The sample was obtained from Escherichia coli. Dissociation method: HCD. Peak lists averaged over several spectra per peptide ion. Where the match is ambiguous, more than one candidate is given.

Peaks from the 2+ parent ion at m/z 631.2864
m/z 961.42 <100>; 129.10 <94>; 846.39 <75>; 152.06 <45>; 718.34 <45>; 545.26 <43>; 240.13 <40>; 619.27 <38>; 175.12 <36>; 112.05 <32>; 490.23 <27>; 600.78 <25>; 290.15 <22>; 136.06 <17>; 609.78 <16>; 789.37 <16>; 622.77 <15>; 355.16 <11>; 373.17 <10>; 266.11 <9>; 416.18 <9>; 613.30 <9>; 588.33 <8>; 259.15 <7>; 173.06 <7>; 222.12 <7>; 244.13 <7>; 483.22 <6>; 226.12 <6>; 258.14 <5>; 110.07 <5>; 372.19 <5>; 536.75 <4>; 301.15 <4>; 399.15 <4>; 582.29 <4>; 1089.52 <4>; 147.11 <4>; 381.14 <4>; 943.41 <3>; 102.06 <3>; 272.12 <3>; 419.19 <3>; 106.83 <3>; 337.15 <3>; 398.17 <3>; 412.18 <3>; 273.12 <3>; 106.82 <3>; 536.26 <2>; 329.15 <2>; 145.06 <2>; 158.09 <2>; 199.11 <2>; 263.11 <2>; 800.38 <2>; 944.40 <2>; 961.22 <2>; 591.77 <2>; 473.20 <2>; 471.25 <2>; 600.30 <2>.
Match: (carb)-EKDGAVEAEDR (0.99)
Chemical formula: C49H80N16O23; Calculated monoisotopic mass: 1260.5582 Da; Protein: Trigger factor (tig, P0A850); Location: 153-163; Organism: Escherichia coli
Peak identities: 961.42 [y(9)]; 846.39 [y(8)]; 718.34 [y(6)]; 545.26 [y(10) 2+]; 619.27 [y(5)]; 175.12 [y(1)]; 490.23 [y(4)]; 290.15 [y(2)]; 789.37 [y(7)]; 622.77 [parent-NH3 2+]; 416.18 [b(3)]; 173.06 [b(1)]; 244.13 [internal KD]; 372.19 [internal KDGA]; 536.75 [y(10)-NH3 2+]; 301.15 [b(2)]; 399.15 [b(3)-NH3]; 1089.52 [y(10)]; 943.41 [y(9)-H2O]; 102.06 [immonium E]; 419.19 [y(3)]; 398.17 [b(3)-H2O]; 273.12 [y(2)-NH3]; 536.26 [y(10)-H2O 2+]; 145.06 [a(1)]; 158.09 [y(1)-NH3]; 944.40 [y(9)-NH3]; 473.20 [b(4)]